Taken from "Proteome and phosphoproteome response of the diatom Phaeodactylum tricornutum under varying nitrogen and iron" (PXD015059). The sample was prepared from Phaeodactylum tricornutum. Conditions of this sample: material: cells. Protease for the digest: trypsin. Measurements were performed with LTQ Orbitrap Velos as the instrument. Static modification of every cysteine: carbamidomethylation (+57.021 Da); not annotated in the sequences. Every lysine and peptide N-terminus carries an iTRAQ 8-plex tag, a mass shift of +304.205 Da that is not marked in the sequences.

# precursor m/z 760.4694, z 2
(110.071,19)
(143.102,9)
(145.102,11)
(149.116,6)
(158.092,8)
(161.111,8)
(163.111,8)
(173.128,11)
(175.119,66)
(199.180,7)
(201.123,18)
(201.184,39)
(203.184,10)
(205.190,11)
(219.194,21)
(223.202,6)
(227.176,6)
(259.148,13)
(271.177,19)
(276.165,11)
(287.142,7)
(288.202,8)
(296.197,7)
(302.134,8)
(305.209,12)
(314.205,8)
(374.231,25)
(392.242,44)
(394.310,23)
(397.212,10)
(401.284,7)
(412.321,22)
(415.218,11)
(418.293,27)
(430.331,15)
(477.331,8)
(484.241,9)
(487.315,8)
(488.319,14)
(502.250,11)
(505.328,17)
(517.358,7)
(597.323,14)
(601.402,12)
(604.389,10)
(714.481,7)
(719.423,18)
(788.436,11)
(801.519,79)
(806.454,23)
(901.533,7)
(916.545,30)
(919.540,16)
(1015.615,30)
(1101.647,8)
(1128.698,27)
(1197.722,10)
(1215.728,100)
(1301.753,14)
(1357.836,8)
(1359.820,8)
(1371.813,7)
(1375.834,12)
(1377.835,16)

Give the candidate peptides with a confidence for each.
SIVN(+0.98)SIISLIR [0.99]

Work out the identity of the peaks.
m/z 175.119: y1
m/z 288.202: y2
m/z 401.284: y3
m/z 488.319: y4
m/z 601.402: y5
m/z 714.481: y6
m/z 801.519: y7
m/z 916.545: y8
m/z 1015.615: y9
m/z 1128.698: y10
m/z 392.242: b1
m/z 505.328: b2
m/z 719.423: b4
m/z 806.454: b5
m/z 919.540: b6
m/z 158.092: y1-NH3
m/z 271.177: y2-NH3
m/z 487.315: b2-H2O
m/z 901.533: b6-H2O
m/z 1101.647: b8-H2O
m/z 477.331: a2
m/z 173.128: SI-CO internal
m/z 199.180: II-CO internal
m/z 201.123: SI internal
m/z 227.176: II internal
m/z 296.197: SII-H2O internal
m/z 302.134: VN(+0.98)S internal
m/z 314.205: SII internal
m/z 415.218: IVN(+0.98)S internal

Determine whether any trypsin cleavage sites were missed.
No, none.

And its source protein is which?
Gamma-coat protein (PTTT1_LOCUS44945, A0A8J9T4H5), residues 443 to 453.